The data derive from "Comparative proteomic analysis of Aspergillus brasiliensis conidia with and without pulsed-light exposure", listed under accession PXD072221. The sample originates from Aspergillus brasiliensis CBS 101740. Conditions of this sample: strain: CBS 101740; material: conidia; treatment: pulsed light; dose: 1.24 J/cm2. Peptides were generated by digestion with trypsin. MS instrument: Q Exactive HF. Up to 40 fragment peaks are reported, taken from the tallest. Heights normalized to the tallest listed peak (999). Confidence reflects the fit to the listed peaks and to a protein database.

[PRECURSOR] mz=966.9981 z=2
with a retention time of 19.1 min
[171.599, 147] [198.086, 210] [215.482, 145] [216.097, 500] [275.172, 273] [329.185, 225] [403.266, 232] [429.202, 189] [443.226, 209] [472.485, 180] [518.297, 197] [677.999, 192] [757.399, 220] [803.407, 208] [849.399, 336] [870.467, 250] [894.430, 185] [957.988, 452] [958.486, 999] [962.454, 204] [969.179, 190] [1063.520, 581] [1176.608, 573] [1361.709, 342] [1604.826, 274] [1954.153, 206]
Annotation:
p-NH3²⁺: 958.486
y9: 1063.520
y10: 1176.608
b2: 216.097
p-H2O²⁺: 957.988
y12: 1361.709
y7: 849.399
y14: 1604.826
y2: 275.172
b8: 870.467
y3: 403.266
b3: 329.185
b7: 757.399
b2-H2O: 198.086
b4: 443.226
y4: 518.297
Proposed peptides:
- NTINEGKLTISDEDKQK (prob. 99%)
Modifications: none | Formula: C80H137N23O32 | Calculated monoisotopic mass: 1931.9800 Da | Share of listed intensity explained: 76% | Backbone bonds with an ion: 10 of 16 | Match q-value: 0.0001 | Protein match: Endoplasmic reticulum chaperone BIP (ASPBRDRAFT_54786, A0A1L9UND1) | Organism: Aspergillus brasiliensis